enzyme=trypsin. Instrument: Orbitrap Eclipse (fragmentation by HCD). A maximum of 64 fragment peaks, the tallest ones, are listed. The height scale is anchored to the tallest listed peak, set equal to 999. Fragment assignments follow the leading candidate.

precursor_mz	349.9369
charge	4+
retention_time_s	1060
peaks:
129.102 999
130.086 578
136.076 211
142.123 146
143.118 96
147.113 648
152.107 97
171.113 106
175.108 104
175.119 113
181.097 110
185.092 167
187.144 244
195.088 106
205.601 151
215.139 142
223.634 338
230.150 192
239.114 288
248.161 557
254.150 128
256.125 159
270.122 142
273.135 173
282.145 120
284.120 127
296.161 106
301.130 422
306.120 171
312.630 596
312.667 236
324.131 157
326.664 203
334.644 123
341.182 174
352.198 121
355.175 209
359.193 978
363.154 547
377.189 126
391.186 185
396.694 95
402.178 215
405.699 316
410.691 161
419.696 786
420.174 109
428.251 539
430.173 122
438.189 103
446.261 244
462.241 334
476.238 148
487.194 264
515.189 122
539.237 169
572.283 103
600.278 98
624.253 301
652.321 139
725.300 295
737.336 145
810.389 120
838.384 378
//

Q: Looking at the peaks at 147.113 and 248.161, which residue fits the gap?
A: Peak-to-peak difference 101.048; matches threonine (T), residue mass 101.048.

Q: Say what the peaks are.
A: y1-H2O = 129.102, b7^2 = 419.696, y1 = 147.113, y1-NH3 = 130.086, y2 = 248.161, y4-H2O = 428.251, b7 = 838.384, y4^2 = 223.634, int YHEG = 487.194, y4 = 446.261, a2 = 187.144, int THY = 402.178, imm. Y = 136.076, b5^2 = 326.664, y2-H2O = 230.150, b6^2 = 391.186, int HEG-H2O = 306.120, int THYH = 539.237, b7-H2O^2 = 410.691, int HEG = 324.131, b8^2 = 476.238, b2 = 215.139, b5 = 652.321, int YHE = 430.173, b3 = 352.198, a7 = 810.389, y3^2 = 175.108, int HYH = 438.189

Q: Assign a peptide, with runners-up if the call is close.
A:
* LTHYHEGLPTTK - almost certain, 99%

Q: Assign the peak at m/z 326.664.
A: m/z 326.664 is assigned as b5^2, that is, the first 5 residues (LTHYH), charge 2+.

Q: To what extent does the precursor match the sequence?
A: Error in ppm: +2.7 (calculated m/z 349.9359).

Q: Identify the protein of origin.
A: Procollagen-lysine,2-oxoglutarate 5-dioxygenase 1 (H671_2g5902, A0A061II70), residues 560 to 571; it is shared, with other genes numbering 1.

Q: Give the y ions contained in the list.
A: y1, y2, y3 and y4.